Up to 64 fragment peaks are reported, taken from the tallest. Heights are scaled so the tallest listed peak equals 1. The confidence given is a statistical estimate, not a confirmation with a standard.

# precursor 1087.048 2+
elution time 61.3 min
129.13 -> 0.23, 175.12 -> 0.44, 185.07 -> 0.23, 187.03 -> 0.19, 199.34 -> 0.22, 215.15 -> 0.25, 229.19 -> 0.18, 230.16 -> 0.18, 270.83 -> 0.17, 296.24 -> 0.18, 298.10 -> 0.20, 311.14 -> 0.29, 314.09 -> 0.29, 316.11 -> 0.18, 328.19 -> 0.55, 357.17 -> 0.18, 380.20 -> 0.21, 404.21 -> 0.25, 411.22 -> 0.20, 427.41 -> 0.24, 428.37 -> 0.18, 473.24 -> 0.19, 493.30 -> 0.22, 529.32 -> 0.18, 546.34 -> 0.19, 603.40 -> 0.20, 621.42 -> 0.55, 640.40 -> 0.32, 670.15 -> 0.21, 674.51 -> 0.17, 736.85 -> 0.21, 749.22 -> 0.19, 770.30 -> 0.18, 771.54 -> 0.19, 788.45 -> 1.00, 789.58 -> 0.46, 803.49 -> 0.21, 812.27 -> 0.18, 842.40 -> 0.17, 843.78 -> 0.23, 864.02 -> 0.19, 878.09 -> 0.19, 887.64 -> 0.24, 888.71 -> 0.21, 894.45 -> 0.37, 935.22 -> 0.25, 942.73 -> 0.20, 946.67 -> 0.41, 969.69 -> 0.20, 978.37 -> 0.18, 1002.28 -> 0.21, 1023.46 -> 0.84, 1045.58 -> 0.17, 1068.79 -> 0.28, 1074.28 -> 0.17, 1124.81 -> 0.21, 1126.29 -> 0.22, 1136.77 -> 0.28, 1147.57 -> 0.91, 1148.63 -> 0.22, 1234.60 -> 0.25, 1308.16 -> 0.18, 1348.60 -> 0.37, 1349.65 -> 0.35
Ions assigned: [(175.12, "y1 +R"), (404.21, "y4 +ASA"), (788.45, "y8"), (1147.57, "y11 +PYV"), (1234.60, "y12 +S"), (1348.60, "y14 +GG"), (229.19, "b2 +ID"), (328.19, "b3 +V"), (640.40, "b6 +VVN"), (316.11, "y3-NH3"), (789.58, "y8 13C"), (1148.63, "y11 13C"), (1349.65, "y14 13C")]
Putative IDs:
- IDVVVNNAGGSPYVPASEASAR, probability 99%
Modifications: none | Theoretical neutral mass: 2172.0811 Da | Explained intensity: 32% | Species: Mycolicibacterium smegmatis | Measured neutral mass: 2172.081 Da | Order not shown by the fragments: I1-D2, V4-N6, N7-A8, P12-V14, P15-E18, A19-A21

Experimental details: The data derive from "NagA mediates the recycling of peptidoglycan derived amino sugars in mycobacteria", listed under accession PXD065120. Sample origin: Mycolicibacterium smegmatis. Sample details: material: whole cells; medium: Middlebrook 7H9; time: mid-exponential phase (OD600 0.8); genotype: wild type. Proteins were digested with trypsin. The measurements were made on Orbitrap Fusion. Fragment m/z values are accurate only to about 0.5.